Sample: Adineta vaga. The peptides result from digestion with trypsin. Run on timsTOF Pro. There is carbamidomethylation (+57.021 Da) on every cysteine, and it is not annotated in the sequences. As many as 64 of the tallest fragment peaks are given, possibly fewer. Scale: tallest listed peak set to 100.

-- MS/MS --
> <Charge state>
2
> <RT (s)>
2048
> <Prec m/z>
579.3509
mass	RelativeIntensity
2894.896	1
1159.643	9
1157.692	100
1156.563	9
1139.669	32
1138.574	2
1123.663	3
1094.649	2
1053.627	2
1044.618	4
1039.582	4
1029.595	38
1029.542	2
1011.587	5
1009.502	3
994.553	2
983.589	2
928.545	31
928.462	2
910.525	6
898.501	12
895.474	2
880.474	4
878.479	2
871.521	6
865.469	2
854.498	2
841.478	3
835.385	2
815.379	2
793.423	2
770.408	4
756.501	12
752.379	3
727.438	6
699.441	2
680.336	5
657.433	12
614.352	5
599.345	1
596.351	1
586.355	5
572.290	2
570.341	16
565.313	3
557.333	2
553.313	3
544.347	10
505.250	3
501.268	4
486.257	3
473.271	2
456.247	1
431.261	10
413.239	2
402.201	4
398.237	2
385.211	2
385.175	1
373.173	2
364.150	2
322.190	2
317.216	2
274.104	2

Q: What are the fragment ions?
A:
- 317.22: y3
- 431.26: y4
- 544.35: y5
- 657.43: y6
- 756.50: y7
- 871.52: y8
- 928.55: y9
- 1029.60: y10
- 402.20: b4
- 501.27: b5
- 614.35: b6
- 727.44: b7
- 841.48: b8
- 898.50: b9
- 1011.59: b10
- 854.50: y8-NH3
- 910.53: y9-H2O
- 385.18: b4-NH3
- 596.35: b6-H2O
- 994.55: b10-NH3
- 473.27: a5
- 586.36: a6
- 699.44: a7
- 983.59: a10
- 570.34: precursor-H2O++
- 1157.69: precursor
- 274.10: int TGD
- 373.17: int TGDV
- 385.21: int GDVL

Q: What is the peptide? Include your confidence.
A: KTGDVLLNGLK
ID confidence: confident, 99%
Apparently also in the isolation window: FDTIDKDFR/2 at m/z 578.79, with y2 322.19, b3 364.15, y4 565.31, y5 680.34, y6 793.42, b7 835.39, y8 1009.50